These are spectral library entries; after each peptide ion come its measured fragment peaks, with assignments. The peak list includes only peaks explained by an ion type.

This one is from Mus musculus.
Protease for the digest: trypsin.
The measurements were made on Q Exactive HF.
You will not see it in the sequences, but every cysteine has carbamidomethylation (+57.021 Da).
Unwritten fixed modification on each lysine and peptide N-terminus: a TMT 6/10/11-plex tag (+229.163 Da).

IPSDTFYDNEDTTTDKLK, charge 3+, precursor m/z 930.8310
120.081 / 0.07 <Imm-F>
136.076 / 0.06 <Imm-Y>
185.092 / 0.03 <internal-PS>
230.170 / 1.00 <cleaved tag>
282.109 / 0.03 <internal-PSD-H2O>
300.119 / 0.09 <internal-PSD>
315.260 / 0.33 <a1>
343.254 / 0.29 <b1>
376.276 / 0.13 <y1>
401.167 / 0.05 <internal-PSDT>
423.813 / 0.11 <y3^2+>
489.360 / 0.06 <y2>
548.236 / 0.03 <internal-PSDTF>
582.374 / 0.02 <y6^2+>
632.898 / 0.07 <y7^2+>
642.367 / 0.09 <b4>
743.414 / 0.05 <b5>
811.954 / 0.02 <y10^2+>
846.620 / 0.08 <y3>
862.490 / 0.02 <a6>
890.480 / 0.04 <b6>
951.002 / 0.02 <y12^2+>
961.646 / 0.02 <y4>
1062.695 / 0.03 <y5>
1163.742 / 0.02 <y6>
1264.793 / 0.02 <y7>
1379.818 / 0.02 <y8>
How sure: confident

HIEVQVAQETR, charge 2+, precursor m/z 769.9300
101.072 / 0.09 <Imm-Q>
110.072 / 0.12 <Imm-H>
112.087 / 0.05 <Imm-R-NH3>
158.093 / 0.11 <y1-NH3>
175.119 / 0.25 <y1>
228.135 / 0.08 <internal-VQ>
230.171 / 1.00 <cleaved tag>
243.134 / 0.06 <internal-IE>
259.140 / 0.08 <y2-NH3>
276.167 / 0.31 <y2>
339.235 / 0.21 <a1>
357.177 / 0.06 <internal-EVQ>
367.230 / 0.48 <b1>
418.746 / 0.10 <b5^2+>
452.319 / 0.05 <a2>
480.314 / 0.15 <b2>
604.305 / 0.07 <y5>
609.357 / 0.28 <b3>
703.376 / 0.06 <y6>
708.426 / 0.19 <b4>
831.434 / 0.06 <y7>
836.485 / 0.21 <b5>
930.502 / 0.17 <y8>
935.554 / 0.08 <b6>
1006.593 / 0.06 <b7>
1059.546 / 0.18 <y9>
1172.630 / 0.22 <y10>
How sure: confident